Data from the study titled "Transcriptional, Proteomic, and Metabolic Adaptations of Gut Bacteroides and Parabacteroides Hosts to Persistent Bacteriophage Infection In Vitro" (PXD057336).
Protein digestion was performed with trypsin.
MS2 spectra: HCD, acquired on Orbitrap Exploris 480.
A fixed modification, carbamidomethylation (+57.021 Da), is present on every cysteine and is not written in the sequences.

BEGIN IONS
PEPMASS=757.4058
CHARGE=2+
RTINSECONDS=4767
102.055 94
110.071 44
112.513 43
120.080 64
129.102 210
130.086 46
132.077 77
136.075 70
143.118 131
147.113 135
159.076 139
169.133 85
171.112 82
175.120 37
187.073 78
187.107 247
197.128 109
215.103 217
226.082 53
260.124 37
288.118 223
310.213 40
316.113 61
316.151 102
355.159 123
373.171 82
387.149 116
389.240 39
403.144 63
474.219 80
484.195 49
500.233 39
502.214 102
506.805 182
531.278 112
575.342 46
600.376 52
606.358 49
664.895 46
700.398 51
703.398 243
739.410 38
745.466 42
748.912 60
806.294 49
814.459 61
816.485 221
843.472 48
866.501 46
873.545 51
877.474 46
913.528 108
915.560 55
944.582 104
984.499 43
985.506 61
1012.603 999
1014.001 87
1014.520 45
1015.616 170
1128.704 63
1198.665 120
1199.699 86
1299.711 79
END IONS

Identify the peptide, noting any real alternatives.
DVTGEPVIGASVLEK
Confidence in the match: 0.99

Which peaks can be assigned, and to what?
1012.603 → y10
187.107 → a2
703.398 → y7
288.118 → int(TGE)
816.485 → y8
215.103 → b2
129.102 → y1-H2O
506.805 → y10++
159.076 → int(TG)
147.113 → y1
143.118 → int(IG-CO)
355.159 → b4-H2O
1198.665 → y12
197.128 → int(PV)
502.214 → b5
316.151 → b3
102.055 → immonium E
169.133 → int(PV-CO)
373.171 → b4
171.112 → int(IG)
474.219 → a5
1299.711 → y13
915.560 → y9
575.342 → y5
130.086 → y1-NH3
310.213 → int(PVI)
389.240 → y3
Apparently also in the isolation window: DAEALAAKLEGVSLK/2 at m/z 757.92, with b2 187.073, b3 316.113, b4 387.149, b5 500.233, y8 873.545, y9 944.582, y10 1015.616, y11 1128.704